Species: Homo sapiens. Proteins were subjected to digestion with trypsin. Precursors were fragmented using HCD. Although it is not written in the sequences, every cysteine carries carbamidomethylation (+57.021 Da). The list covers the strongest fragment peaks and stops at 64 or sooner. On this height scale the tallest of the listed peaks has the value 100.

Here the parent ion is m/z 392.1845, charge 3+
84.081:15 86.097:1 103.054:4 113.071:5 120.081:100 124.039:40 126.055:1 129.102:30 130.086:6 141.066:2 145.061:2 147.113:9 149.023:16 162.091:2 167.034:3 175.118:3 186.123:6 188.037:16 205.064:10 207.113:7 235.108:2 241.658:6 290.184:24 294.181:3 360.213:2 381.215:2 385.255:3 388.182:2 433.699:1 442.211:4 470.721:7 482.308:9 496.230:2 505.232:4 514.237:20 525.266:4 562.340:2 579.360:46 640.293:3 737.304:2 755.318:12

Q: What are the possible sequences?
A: FSGKDDGSSFK
Certainty: 99%
Also possible: n/a

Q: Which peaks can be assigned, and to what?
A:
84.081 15 imm. K-NH3
86.097 1 unknown
103.054 4 unknown
113.071 5 unknown
120.081 100 imm. F
124.039 40 unknown
126.055 1 unknown
129.102 30 y1-H2O
130.086 6 y1-NH3
141.066 2 unknown
145.061 2 internal-SG
147.113 9 y1
149.023 16 unknown
162.091 2 unknown
167.034 3 unknown
175.118 3 unknown
186.123 6 internal-GK
188.037 16 unknown
205.064 10 unknown
207.113 7 a2
235.108 2 b2
241.658 6 unknown
290.184 24 unknown
294.181 3 y2
360.213 2 unknown
381.215 2 y3
385.255 3 unknown
388.182 2 internal-SGKD
433.699 1 y8-NH3++
442.211 4 y8++
470.721 7 y9++
482.308 9 unknown
496.230 2 unknown
505.232 4 y10-H2O++
514.237 20 y10++
525.266 4 y5
562.340 2 unknown
579.360 46 unknown
640.293 3 y6
737.304 2 y7-H2O
755.318 12 y7

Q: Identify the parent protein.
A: Replication factor C subunit 1 (RFC1, P35251), residues 635 to 645.

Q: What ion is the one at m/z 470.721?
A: What appears at m/z 470.721 is y9++, namely the last 9 residues (GKDDGSSFK), charge 2+.

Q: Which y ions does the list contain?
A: y1, y2, y3, y5, y6, y7, y8, y9 and y10.